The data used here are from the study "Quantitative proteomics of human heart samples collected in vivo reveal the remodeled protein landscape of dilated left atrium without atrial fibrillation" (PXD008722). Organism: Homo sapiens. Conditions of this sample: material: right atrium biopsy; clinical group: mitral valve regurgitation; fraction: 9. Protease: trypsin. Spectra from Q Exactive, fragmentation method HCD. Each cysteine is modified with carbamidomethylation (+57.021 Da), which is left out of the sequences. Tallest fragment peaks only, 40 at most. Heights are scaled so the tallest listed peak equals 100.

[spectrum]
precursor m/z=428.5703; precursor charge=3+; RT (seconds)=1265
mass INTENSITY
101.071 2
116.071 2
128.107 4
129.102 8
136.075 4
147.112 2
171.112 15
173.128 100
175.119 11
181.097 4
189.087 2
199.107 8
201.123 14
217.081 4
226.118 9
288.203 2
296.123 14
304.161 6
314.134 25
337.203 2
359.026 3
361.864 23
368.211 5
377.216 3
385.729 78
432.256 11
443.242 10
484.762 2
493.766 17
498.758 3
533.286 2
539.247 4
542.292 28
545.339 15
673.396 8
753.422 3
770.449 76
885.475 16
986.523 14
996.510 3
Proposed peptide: SLPTDPQLKER
Conf.: 0.99
Mods: none
Formula: C55H94N16O19
Mass error: +0.7 ppm
Bonds covered: 9 of 10
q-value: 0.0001
Protein's organism: Homo sapiens
Precursor neutral mass: 1282.689 Da
Stretches of unproven order: S1-L2
What each peak is:
  173.128 a2
  385.729 y6++
  770.449 y6
  542.292 y9++
  314.134 PTD internal
  361.864 y9+++
  493.766 y8++
  885.475 y7
  171.112 PT-CO internal
  545.339 y4
  201.123 b2
  986.523 y8
  296.123 PTD-H2O internal
  175.119 y1
  432.256 y3
  443.242 y7++
  226.118 PQ internal
  673.396 y5
  199.107 PT internal
  304.161 y2
  181.097 PT-H2O internal
  539.247 PTDPQ internal
  217.081 TD internal
  377.216 y6-NH3++
  753.422 y6-NH3
  101.071 imm. Q
  337.203 y5++
  189.087 TD-CO internal
  484.762 y8-H2O++
  533.286 y9-H2O++